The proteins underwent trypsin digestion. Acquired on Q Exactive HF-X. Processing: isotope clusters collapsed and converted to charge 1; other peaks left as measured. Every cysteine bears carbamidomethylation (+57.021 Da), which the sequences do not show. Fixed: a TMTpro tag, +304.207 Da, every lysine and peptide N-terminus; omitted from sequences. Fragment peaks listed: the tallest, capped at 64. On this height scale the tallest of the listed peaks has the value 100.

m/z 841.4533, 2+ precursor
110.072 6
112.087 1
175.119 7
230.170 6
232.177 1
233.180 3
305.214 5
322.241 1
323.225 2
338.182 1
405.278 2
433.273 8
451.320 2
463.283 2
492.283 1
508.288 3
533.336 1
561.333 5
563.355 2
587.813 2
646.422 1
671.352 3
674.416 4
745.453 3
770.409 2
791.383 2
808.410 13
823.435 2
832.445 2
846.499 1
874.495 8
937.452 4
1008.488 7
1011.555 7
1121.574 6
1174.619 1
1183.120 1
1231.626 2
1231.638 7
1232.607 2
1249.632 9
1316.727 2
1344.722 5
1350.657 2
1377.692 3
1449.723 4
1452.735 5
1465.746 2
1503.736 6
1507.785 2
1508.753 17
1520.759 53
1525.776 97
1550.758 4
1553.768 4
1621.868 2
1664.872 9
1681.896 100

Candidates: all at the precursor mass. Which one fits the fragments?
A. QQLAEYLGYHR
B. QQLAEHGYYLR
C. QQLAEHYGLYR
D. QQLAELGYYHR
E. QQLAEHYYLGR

Answer: C
The matched b and y ions number 12 for A, 15 for B, 20 for C, 12 for D and 17 for E.

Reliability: high, 99%
Explained peaks: 110.072 H immonium; 112.087 R-NH3 immonium; 175.119 y1; 305.214 tag ion; 338.182 y2; 405.278 a1; 433.273 b1; 508.288 y4; 533.336 a2; 561.333 b2; 587.813 b7++; 646.422 a3; 671.352 y5; 674.416 b3; 745.453 b4; 791.383 y6-NH3; 808.410 y6; 832.445 precursor-H2O++; 846.499 a5; 874.495 b5; 937.452 y7; 1008.488 y8; 1011.555 b6; 1121.574 y9; 1174.619 b7; 1231.626 y10-H2O; 1231.638 b8; 1232.607 y10-NH3; 1249.632 y10; 1316.727 a9; 1344.722 b9; 1507.785 b10; 1681.896 precursor